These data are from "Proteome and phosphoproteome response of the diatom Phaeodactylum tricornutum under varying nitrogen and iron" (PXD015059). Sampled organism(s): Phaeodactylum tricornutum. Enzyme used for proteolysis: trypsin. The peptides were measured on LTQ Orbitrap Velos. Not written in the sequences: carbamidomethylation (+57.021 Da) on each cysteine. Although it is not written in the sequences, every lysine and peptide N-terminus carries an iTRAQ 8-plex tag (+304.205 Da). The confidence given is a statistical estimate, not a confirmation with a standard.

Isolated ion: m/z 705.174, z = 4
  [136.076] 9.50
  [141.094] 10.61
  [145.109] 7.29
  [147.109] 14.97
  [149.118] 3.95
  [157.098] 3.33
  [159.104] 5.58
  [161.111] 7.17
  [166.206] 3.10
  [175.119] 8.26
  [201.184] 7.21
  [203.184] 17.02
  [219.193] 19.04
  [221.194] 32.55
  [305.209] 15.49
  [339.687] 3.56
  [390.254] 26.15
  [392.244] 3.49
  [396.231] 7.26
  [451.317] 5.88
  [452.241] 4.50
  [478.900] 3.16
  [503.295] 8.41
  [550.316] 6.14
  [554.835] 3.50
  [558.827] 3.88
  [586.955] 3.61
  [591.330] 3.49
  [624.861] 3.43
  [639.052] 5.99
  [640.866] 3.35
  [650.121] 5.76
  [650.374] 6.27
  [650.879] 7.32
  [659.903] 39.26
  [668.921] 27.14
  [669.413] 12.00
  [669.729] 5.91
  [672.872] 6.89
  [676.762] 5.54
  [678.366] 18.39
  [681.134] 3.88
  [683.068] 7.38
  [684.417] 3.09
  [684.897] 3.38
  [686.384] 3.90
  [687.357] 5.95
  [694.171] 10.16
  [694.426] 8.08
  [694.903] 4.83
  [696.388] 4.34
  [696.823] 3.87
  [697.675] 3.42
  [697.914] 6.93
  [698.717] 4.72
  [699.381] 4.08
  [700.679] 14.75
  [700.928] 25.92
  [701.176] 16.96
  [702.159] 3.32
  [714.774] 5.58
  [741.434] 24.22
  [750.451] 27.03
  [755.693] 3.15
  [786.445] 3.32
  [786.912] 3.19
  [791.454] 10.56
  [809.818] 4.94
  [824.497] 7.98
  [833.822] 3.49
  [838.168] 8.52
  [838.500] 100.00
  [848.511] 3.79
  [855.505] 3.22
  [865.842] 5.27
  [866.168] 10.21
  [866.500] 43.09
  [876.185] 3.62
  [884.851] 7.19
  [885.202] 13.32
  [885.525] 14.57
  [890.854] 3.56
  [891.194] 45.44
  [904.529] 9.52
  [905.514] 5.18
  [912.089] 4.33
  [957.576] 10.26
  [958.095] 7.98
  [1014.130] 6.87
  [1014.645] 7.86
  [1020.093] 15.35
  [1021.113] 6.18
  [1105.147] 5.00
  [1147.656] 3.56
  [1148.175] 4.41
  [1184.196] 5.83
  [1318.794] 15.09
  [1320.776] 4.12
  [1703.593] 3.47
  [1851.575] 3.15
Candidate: SSAQIIKYPIITDKATR
Chance of being right: 99%
Formula: C106[13C]21H217N32[15N]3O35
Monoisotopic mass: 2816.6892 Da
Precursor neutral mass: 2816.667 Da
Labelled peaks: 659.903 y(9)^2+, 668.921 b(7)^2+, 750.451 b(8)^2+, 390.254 y(4)^2+, 700.928 prec-NH3^4+, 741.434 y(10)^2+, 678.366 b(4), 701.176 prec-NH3^4+ 13C, 305.209 intact tag, 1020.093 b(13)^2+, 1318.794 y(9), 700.679 prec-H2O^4+, 791.454 b(5), 957.576 y(11)^2+, 904.529 b(6), 136.076 Imm-Y, 175.119 y(1), 824.497 b(14)^3+, 1014.130 y(12)^2+, 650.374 a(4), 550.316 b(3), 554.835 y(7)^2+, 392.244 b(1)